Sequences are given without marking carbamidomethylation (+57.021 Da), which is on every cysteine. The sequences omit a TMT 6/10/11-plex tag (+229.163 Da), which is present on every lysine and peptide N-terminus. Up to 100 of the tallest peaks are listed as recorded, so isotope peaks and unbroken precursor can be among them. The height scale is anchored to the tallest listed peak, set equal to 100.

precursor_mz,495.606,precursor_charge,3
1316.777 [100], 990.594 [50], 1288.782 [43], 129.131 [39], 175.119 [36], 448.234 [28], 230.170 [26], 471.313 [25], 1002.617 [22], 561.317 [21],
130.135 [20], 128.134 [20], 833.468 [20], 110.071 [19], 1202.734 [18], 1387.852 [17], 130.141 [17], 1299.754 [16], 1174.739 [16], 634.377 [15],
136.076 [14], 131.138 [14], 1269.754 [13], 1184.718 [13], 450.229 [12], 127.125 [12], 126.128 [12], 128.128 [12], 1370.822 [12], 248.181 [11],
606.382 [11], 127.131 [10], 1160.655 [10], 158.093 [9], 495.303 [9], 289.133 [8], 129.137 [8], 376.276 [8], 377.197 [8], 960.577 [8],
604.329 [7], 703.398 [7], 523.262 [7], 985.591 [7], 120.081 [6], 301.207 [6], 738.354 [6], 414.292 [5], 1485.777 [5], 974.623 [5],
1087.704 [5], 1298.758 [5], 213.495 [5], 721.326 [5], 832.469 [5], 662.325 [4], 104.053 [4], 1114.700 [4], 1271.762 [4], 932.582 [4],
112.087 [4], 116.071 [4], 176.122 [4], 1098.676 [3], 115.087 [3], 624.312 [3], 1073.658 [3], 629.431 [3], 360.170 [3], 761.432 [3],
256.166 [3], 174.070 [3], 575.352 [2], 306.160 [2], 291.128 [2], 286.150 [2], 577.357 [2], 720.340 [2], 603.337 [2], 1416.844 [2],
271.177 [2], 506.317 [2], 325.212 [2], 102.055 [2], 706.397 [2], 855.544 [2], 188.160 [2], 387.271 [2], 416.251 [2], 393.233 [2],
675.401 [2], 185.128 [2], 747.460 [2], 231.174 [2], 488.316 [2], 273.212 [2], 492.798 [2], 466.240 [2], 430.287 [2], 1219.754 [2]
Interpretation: AIGYLNTGYQR, near certain, 99%
Modified residues: only the fixed ones
Chemical formula: C64[13C]4H106N17[15N]O19
Monoisotopic mass: 1483.7986 Da
Share of listed intensity explained: 39%
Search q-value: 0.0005
Neutral mass: 1483.796 Da
Ion assignments: {"112.087": "imm R-NH3", "126.128": "reporter", "127.125": "reporter", "127.131": "reporter", "128.128": "reporter", "128.134": "reporter", "129.131": "reporter", "129.137": "reporter", "130.135": "reporter", "130.141": "reporter", "131.138": "reporter", "136.076": "imm Y", "158.093": "y1-NH3", "175.119": "y1", "176.122": "y1 iso1", "230.170": "cleaved tag", "231.174": "cleaved tag iso1", "273.212": "a1", "286.150": "y2-NH3", "301.207": "b1", "414.292": "b2", "448.234": "y3-H2O", "466.240": "y3", "471.313": "b3", "523.262": "y4", "606.382": "a4", "624.312": "y5", "634.377": "b4", "720.340": "y6-H2O", "721.326": "y6-NH3", "738.354": "y6", "747.460": "b5"}

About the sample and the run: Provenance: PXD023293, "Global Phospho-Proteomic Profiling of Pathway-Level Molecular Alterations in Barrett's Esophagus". The material is from Homo sapiens. Digestion of the proteins employed trypsin. The mass spectrometer used for acquisition was Q Exactive HF-X. Where isotope peaks gave a fragment's charge, it was converted to its singly charged m/z.